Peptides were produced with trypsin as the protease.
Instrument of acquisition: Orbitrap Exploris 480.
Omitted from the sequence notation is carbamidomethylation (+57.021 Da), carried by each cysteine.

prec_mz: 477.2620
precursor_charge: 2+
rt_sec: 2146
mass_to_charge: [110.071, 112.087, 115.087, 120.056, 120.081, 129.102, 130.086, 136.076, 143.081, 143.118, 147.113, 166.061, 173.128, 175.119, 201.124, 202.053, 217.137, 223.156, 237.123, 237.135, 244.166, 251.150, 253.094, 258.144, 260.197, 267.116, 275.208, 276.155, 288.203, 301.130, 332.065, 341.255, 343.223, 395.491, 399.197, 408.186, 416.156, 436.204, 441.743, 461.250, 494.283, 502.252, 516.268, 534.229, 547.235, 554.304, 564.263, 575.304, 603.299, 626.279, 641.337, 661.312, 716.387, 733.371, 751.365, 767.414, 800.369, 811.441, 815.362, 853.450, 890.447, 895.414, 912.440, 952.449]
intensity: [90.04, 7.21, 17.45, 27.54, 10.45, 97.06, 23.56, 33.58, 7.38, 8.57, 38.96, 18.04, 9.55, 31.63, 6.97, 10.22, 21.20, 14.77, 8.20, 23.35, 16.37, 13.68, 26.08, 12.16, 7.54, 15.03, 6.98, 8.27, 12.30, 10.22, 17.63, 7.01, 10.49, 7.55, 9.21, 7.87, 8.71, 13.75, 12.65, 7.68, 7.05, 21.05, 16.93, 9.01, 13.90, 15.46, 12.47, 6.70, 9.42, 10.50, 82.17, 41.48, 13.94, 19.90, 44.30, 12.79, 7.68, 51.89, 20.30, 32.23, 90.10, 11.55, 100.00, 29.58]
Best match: AAGISHEIR
Assignment confidence: 99%
Mods: none | Formula: C40H68N14O13 | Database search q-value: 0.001 | Neutral mass: 952.509 Da | Termini: one end was not made by the enzyme
Fragment assignments: H immonium = 110.07, R-NH3 immonium = 112.09, a2 = 115.09, b2 = 143.08, y1 = 175.12, int(GIS) = 258.14, y2 = 288.20, y8²⁺ = 441.74, y4 = 554.30, y5 = 641.34, y7 = 811.44